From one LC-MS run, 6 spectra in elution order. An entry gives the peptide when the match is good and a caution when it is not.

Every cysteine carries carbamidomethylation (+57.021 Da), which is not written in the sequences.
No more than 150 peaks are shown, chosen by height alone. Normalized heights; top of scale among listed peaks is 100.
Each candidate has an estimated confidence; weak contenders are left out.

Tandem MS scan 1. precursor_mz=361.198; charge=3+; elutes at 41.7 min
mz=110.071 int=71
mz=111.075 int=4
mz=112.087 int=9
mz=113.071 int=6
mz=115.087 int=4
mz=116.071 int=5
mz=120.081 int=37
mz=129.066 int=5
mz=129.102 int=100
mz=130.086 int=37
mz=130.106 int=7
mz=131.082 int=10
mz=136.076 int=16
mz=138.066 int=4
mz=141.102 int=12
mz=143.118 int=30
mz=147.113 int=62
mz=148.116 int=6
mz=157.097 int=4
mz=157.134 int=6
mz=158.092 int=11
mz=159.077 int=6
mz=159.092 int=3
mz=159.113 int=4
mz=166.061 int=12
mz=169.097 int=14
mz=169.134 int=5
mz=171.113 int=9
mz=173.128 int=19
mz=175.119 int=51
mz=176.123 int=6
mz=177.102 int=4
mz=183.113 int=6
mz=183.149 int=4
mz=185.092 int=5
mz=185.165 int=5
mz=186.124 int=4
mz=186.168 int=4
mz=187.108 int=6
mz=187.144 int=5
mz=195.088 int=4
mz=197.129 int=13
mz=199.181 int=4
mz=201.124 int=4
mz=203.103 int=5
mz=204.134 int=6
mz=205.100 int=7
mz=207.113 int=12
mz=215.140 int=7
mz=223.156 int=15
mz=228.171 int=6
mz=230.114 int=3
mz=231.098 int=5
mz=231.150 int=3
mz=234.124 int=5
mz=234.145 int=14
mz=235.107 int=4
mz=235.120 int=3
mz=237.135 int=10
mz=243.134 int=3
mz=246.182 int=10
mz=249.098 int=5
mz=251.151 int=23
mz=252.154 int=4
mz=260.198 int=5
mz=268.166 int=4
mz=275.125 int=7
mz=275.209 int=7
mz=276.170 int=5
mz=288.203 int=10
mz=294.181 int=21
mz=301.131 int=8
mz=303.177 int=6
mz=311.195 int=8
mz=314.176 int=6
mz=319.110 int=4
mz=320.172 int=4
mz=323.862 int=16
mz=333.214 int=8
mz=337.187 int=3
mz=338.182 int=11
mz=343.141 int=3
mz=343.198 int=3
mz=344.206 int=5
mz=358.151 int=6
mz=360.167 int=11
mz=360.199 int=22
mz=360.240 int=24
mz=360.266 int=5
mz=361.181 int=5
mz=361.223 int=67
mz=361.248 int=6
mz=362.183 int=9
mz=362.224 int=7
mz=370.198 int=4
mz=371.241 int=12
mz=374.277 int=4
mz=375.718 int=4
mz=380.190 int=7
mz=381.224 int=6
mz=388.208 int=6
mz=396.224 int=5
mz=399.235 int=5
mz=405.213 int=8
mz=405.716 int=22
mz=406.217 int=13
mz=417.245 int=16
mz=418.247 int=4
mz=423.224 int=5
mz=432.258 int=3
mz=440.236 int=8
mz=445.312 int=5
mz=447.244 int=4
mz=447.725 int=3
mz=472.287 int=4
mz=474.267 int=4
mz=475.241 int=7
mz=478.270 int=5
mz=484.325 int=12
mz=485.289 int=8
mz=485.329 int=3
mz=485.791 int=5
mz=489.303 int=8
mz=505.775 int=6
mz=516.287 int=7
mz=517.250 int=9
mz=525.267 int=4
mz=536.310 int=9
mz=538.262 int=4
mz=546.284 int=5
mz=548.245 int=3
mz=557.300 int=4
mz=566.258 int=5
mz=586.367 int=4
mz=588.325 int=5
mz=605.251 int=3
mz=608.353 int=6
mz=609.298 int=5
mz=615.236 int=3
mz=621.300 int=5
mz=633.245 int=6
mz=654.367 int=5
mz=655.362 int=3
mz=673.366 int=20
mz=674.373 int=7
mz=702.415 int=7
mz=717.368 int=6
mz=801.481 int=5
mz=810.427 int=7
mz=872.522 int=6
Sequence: ASLHHIEFK, very high, 99%
Share of listed intensity explained: 36% | Residues the ladder does not order: none
Peak identities:
110.071 → immonium H
111.075 → immonium H isotope
120.081 → immonium F
129.102 → y1-H2O
130.086 → y1-NH3
130.106 → y1-H2O isotope
131.082 → a2
147.113 → y1
148.116 → y1 isotope
159.077 → b2
276.170 → y2-H2O
294.181 → y2
320.172 → internal SLH-H2O
337.187 → y5++
338.182 → internal SLH
362.183 → internal HIE-H2O
380.190 → internal HIE
388.208 → internal LHH
405.213 → y3-H2O
405.716 → y6++
406.217 → y6++ isotope
423.224 → y3
475.241 → internal SLHH
505.775 → y8++
517.250 → internal HHIE
536.310 → y4
546.284 → b5
655.362 → y5-H2O
673.366 → y5
674.373 → y5 isotope
810.427 → y6

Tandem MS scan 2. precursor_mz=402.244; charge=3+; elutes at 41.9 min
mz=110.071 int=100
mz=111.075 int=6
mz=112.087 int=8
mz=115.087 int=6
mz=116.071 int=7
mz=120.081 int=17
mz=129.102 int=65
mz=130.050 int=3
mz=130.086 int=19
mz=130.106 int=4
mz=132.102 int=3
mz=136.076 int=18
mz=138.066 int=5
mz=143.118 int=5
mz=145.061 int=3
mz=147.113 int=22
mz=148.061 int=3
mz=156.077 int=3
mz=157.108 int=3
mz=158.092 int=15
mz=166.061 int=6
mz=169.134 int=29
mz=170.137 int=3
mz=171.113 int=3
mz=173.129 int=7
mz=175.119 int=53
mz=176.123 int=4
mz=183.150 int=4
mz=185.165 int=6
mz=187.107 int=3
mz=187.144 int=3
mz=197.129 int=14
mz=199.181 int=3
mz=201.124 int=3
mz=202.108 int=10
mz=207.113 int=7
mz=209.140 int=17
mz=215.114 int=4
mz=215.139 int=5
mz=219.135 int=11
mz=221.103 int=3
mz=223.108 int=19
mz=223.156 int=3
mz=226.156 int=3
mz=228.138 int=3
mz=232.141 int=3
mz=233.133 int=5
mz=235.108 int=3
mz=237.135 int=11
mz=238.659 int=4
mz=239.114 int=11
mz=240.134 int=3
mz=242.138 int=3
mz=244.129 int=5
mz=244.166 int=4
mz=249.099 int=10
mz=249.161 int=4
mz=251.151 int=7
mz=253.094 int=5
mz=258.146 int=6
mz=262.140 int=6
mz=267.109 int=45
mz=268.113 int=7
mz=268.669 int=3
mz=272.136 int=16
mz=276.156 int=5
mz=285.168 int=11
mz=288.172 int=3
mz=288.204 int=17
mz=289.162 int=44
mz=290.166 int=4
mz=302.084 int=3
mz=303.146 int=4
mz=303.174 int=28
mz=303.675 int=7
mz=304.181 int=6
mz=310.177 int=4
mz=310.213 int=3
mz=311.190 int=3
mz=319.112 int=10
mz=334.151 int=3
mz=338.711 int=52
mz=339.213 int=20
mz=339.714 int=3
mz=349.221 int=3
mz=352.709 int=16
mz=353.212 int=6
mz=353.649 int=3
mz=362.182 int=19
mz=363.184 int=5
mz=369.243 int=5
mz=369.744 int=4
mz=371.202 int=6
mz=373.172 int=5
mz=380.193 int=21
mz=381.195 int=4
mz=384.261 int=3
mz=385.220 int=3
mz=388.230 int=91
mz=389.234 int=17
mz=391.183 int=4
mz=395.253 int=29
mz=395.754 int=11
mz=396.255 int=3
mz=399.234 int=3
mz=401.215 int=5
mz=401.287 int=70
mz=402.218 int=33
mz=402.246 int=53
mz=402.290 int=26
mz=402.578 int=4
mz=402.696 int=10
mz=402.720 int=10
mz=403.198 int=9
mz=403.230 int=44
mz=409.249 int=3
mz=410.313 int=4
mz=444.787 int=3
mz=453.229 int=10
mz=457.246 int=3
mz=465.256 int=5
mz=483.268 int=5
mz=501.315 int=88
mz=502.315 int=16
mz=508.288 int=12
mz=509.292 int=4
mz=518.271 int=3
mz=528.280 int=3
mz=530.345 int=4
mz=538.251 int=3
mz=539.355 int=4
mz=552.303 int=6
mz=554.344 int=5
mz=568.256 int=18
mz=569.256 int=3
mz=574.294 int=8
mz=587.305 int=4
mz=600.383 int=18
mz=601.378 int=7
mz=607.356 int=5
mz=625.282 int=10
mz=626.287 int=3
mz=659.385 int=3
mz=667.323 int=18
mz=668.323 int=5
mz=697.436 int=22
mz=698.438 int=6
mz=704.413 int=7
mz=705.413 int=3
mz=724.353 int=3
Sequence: HEIKPVIVGGR, very high, 99%
Share of listed intensity explained: 47% | Residues the ladder does not order: H1-E2
Peak identities:
110.071 → immonium H
111.075 → immonium H isotope
112.087 → immonium R-NH3
157.108 → y1-H2O
158.092 → y1-NH3
169.134 → internal PV-CO
170.137 → internal PV-CO isotope
175.119 → y1
176.123 → y1 isotope
197.129 → internal PV
215.114 → y2-NH3
226.156 → internal KP
232.141 → y2
239.114 → a2
249.099 → b2-H2O
267.109 → b2
268.113 → b2 isotope
272.136 → y3-NH3
289.162 → y3
290.166 → y3 isotope
303.174 → b5++
303.675 → b5++ isotope
310.213 → internal PVI
349.221 → y7++
352.709 → b6++
353.212 → b6++ isotope
362.182 → b3-H2O
363.184 → b3-H2O isotope
371.202 → y4-NH3
380.193 → b3
381.195 → b3 isotope
388.230 → y4
389.234 → y4 isotope
402.246 → parent+++
402.578 → parent+++ isotope
409.249 → b7++
501.315 → y5
502.315 → y5 isotope
508.288 → b4
509.292 → b4 isotope
600.383 → y6
697.436 → y7
698.438 → y7 isotope
704.413 → b6
705.413 → b6 isotope

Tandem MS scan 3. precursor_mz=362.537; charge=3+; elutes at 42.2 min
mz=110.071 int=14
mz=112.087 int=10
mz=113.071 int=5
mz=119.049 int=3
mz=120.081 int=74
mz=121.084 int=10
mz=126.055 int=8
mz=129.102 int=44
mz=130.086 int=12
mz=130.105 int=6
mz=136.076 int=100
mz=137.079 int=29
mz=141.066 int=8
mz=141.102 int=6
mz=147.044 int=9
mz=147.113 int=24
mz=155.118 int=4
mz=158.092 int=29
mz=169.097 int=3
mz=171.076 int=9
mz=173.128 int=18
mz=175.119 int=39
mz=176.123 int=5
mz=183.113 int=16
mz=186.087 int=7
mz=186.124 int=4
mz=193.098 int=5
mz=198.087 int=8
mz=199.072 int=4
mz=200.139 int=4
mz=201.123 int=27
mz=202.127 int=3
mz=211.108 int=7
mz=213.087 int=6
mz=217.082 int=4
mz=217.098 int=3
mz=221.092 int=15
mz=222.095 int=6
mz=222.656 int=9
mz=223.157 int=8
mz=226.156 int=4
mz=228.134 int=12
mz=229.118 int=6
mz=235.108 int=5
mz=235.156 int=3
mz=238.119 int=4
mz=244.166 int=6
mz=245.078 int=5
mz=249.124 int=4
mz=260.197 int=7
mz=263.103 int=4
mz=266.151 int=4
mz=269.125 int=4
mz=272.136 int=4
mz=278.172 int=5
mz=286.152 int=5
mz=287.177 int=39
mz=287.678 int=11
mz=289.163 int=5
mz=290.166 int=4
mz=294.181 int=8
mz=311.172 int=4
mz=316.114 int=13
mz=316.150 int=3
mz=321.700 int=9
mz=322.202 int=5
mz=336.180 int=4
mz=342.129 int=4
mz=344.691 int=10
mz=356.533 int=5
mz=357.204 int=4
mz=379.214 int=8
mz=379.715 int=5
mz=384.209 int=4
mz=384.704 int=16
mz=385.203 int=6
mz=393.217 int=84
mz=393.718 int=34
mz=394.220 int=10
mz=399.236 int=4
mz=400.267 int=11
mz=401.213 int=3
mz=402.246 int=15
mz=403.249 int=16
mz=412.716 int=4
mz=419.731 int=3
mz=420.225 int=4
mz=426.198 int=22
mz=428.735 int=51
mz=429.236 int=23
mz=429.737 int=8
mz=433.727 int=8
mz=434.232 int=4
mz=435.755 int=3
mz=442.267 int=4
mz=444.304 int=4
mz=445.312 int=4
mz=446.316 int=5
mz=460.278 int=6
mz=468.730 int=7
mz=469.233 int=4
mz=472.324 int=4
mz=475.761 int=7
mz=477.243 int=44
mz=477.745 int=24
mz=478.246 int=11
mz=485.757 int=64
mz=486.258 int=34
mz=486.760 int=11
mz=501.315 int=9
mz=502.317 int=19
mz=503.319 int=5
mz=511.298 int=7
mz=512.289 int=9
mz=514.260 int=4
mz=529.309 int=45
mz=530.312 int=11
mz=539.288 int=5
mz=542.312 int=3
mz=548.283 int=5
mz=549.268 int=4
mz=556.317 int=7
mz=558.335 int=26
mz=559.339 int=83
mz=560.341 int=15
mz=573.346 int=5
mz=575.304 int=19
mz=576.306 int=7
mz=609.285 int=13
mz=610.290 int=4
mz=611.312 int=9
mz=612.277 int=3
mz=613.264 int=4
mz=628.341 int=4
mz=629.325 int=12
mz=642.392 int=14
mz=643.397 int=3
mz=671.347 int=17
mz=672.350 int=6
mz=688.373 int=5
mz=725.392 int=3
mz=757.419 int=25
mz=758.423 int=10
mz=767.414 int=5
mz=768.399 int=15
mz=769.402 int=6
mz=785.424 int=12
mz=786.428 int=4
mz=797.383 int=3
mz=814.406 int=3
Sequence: INAPDELRR selected as M+2, very high, 99%
Share of listed intensity explained: 39% | Residues the ladder does not order: L7-R8
Peak identities:
112.087 → immonium R-NH3
158.092 → y1-NH3
175.119 → y1
176.123 → y1 isotope
200.139 → a2
211.108 → b2-NH3
222.656 → y3++
228.134 → b2
278.172 → y4-H2O++
287.177 → y4++
287.678 → y4++ isotope
336.180 → y5-NH3++
342.129 → internal PDE
344.691 → y5++
384.209 → y6-H2O++
384.704 → y6-NH3++
385.203 → y6-NH3++ isotope
393.217 → y6++
393.718 → y6++ isotope
394.220 → y6++ 2nd isotope
399.236 → internal ELR
419.731 → y7-H2O++
420.225 → y7-NH3++
428.735 → y7++
429.236 → y7++ isotope
429.737 → y7++ 2nd isotope
444.304 → y3
477.243 → y8-NH3++
477.745 → y8-NH3++ isotope
478.246 → y8-NH3++ 2nd isotope
485.757 → y8++
486.258 → y8++ isotope
486.760 → y8++ 2nd isotope
514.260 → internal DELR
556.317 → y4-NH3
573.346 → y4
611.312 → internal PDELR
671.347 → y5-NH3
672.350 → y5-NH3 isotope
688.373 → y5
767.414 → y6-H2O
768.399 → y6-NH3
769.402 → y6-NH3 isotope
785.424 → y6
786.428 → y6 isotope

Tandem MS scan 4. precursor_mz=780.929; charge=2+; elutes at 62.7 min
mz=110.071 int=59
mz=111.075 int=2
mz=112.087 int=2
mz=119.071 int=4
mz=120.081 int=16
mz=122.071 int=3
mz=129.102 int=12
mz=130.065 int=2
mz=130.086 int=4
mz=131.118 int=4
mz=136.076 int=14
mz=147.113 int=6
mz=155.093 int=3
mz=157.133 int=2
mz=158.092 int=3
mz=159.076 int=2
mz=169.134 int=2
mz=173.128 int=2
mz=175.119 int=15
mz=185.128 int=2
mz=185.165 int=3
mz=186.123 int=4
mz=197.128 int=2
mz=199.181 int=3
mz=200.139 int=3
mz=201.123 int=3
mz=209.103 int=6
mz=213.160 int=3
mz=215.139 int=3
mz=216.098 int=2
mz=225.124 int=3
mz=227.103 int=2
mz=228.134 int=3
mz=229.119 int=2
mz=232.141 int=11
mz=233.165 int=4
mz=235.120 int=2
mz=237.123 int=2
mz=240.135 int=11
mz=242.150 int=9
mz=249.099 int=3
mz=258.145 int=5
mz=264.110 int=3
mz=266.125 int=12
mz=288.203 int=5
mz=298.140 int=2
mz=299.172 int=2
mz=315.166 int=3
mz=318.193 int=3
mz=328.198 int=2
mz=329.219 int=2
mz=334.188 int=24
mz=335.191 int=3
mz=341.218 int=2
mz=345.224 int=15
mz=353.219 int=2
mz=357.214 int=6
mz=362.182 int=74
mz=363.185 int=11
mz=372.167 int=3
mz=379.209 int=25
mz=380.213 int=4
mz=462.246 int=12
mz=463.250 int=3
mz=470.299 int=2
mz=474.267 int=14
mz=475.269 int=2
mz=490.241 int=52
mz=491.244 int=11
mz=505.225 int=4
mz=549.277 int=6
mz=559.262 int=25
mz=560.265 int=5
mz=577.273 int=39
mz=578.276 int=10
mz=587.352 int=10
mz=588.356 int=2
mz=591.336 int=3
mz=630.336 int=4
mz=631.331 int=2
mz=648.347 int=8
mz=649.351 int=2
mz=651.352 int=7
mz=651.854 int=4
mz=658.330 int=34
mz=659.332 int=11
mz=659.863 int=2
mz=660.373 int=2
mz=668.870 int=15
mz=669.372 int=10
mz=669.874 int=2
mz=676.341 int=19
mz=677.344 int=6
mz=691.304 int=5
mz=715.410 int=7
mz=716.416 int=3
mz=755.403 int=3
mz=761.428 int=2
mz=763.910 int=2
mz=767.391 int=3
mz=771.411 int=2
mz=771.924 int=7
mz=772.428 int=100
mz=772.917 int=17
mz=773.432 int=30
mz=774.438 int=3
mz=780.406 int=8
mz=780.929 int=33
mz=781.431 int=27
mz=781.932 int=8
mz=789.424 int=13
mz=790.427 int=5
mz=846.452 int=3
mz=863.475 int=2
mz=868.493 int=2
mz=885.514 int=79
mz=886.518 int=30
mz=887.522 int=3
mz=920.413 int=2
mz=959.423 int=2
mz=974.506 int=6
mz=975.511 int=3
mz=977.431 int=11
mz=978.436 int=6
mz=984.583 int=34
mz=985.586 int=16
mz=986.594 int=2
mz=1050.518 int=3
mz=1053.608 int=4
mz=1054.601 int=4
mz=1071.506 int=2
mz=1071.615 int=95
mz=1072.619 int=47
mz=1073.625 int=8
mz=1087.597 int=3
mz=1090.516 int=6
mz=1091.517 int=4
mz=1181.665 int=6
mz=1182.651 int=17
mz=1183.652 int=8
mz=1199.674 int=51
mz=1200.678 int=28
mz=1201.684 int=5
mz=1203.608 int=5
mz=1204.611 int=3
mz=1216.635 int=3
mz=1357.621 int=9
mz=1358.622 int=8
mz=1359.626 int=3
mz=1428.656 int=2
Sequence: AAVILIGTQWGDEGK selected as M+3, moderate, 70%
Peak identities:
129.102 → y1-H2O
130.086 → y1-NH3
147.113 → y1
186.123 → y2-H2O
242.150 → b3
315.166 → y3-H2O
505.225 → y5
691.304 → y6
920.413 → y8
959.423 → y9-H2O
977.431 → y9
978.436 → y9 isotope
1053.608 → b10
1090.516 → y10
1091.517 → y10 isotope
1203.608 → y11
1204.611 → y11 isotope

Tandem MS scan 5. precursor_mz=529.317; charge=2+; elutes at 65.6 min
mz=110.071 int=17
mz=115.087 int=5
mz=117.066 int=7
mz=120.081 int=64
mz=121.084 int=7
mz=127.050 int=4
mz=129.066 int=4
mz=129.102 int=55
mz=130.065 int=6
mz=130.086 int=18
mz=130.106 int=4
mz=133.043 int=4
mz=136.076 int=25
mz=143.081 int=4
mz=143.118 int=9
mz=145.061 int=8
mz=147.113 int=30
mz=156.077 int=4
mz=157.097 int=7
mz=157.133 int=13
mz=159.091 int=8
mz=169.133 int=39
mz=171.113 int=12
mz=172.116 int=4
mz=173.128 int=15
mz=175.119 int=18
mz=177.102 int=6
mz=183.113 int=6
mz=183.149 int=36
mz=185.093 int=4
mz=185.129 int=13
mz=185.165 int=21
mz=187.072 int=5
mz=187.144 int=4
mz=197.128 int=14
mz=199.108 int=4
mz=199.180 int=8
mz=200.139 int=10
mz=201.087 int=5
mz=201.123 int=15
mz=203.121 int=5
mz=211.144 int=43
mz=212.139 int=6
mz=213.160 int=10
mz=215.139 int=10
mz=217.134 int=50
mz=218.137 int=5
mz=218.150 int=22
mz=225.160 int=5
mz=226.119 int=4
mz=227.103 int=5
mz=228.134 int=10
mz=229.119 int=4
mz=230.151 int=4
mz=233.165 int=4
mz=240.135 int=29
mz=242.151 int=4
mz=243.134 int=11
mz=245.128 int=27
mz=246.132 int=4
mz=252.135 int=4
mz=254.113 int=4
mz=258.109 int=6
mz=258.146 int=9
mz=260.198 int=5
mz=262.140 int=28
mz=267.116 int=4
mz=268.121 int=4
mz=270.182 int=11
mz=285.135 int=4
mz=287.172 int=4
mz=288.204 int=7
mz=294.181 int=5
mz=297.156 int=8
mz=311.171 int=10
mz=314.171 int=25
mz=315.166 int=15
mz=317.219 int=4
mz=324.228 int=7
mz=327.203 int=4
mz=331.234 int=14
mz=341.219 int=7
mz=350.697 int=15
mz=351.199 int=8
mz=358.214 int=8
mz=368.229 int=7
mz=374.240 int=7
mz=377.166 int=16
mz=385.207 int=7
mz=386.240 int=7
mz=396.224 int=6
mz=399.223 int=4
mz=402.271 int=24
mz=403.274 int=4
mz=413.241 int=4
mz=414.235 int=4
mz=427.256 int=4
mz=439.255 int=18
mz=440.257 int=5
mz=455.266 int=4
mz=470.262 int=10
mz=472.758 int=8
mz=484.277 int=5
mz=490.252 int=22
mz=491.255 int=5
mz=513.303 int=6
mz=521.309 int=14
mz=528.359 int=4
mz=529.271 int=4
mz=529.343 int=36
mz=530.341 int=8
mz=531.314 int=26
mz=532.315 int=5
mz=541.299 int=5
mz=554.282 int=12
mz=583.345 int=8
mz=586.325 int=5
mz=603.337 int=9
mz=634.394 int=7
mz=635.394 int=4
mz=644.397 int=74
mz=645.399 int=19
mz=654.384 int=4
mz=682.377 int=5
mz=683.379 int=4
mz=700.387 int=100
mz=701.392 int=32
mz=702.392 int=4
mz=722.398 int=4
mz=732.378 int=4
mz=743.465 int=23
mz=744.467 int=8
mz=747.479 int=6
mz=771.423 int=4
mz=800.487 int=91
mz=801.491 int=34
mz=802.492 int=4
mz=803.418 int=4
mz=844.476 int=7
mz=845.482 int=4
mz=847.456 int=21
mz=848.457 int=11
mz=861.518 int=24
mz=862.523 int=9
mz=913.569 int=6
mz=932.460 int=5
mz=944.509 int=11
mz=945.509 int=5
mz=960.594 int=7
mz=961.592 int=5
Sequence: GSLGVLEALAK, very high, 99%
Share of listed intensity explained: 34% | Residues the ladder does not order: G1-S2
Peak identities:
117.066 → a2
127.050 → b2-H2O
129.102 → y1-H2O
130.086 → y1-NH3
130.106 → y1-H2O isotope
145.061 → b2
147.113 → y1
200.139 → y2-H2O
201.123 → y2-NH3
218.150 → y2
230.151 → a3
240.135 → b3-H2O
258.146 → b3
270.182 → internal LGV
287.172 → a4
297.156 → b4-H2O
314.171 → internal LEA
315.166 → b4
331.234 → y3
385.207 → internal EALA
386.240 → a5
396.224 → b5-H2O
399.223 → internal GVLE
402.271 → y4
403.274 → y4 isotope
413.241 → internal VLEA
414.235 → b5
427.256 → internal LEAL
513.303 → y5-H2O
531.314 → y5
532.315 → y5 isotope
644.397 → y6
645.399 → y6 isotope
743.465 → y7
744.467 → y7 isotope
800.487 → y8
801.491 → y8 isotope
802.492 → y8 2nd isotope
913.569 → y9

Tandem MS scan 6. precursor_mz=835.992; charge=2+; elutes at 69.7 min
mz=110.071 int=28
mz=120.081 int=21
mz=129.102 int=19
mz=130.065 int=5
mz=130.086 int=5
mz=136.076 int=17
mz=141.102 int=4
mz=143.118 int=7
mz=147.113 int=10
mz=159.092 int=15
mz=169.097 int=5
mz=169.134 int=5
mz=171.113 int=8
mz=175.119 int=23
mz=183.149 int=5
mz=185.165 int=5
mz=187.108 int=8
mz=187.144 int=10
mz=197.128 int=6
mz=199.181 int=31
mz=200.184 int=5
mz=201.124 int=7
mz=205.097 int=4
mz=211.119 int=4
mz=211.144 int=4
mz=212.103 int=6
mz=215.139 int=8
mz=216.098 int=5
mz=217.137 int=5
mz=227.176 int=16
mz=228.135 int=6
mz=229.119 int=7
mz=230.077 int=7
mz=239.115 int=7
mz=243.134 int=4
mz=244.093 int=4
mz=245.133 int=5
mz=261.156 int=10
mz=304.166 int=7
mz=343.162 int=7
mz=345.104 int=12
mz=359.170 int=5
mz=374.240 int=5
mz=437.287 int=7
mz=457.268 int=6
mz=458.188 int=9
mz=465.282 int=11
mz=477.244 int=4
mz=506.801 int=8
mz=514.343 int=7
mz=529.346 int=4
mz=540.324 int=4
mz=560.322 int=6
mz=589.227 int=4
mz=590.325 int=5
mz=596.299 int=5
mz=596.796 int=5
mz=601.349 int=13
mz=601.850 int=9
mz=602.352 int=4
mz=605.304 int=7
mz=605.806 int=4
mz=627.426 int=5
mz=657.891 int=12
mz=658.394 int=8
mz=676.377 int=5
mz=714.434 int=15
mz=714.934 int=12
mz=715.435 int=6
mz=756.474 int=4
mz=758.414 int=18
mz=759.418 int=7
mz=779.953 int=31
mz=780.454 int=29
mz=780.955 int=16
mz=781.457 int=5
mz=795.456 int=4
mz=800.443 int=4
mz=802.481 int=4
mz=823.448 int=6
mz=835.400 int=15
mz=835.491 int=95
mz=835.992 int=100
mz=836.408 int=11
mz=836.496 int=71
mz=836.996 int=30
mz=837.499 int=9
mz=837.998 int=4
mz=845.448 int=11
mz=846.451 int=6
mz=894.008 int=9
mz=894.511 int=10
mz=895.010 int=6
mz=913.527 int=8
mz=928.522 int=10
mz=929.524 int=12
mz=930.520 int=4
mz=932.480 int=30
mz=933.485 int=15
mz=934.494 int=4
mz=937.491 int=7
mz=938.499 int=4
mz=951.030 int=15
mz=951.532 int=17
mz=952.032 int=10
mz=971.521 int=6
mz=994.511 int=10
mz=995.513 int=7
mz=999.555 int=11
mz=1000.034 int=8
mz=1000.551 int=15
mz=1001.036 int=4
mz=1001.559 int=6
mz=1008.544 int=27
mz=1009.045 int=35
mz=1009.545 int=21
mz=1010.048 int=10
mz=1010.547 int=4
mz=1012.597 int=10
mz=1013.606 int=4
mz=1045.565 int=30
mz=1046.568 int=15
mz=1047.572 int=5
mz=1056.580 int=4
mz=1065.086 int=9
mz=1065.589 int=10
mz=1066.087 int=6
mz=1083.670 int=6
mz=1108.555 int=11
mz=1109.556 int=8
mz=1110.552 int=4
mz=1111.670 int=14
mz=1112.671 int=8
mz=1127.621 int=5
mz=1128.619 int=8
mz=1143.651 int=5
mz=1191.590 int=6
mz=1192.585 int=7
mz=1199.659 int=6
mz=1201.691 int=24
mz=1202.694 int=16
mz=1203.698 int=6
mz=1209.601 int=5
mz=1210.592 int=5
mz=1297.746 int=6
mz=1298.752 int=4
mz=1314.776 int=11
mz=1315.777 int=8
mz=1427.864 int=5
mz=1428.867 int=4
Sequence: RQVGVPYIVVWLNK, high, 90%
Share of listed intensity explained: 23% | Protein's organism: Dehalobacter restrictus | Residues the ladder does not order: R1-V5, P6-Y7
Peak identities:
129.102 → y1-H2O
130.086 → y1-NH3
136.076 → immonium Y
147.113 → y1
159.092 → immonium W
261.156 → y2
374.240 → y3
457.268 → b8++
506.801 → b9++
540.324 → b5
560.322 → y4
800.443 → b7
835.992 → parent++
836.496 → parent++ isotope
836.996 → parent++ 2nd isotope
837.499 → parent++ 3rd isotope
913.527 → b8
1012.597 → b9
1013.606 → b9 isotope
1083.670 → a10
1111.670 → b10
1112.671 → b10 isotope
1297.746 → b11
1298.752 → b11 isotope

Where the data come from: Cleaved with trypsin. Spectra were recorded on Orbitrap Exploris 480 using HCD fragmentation.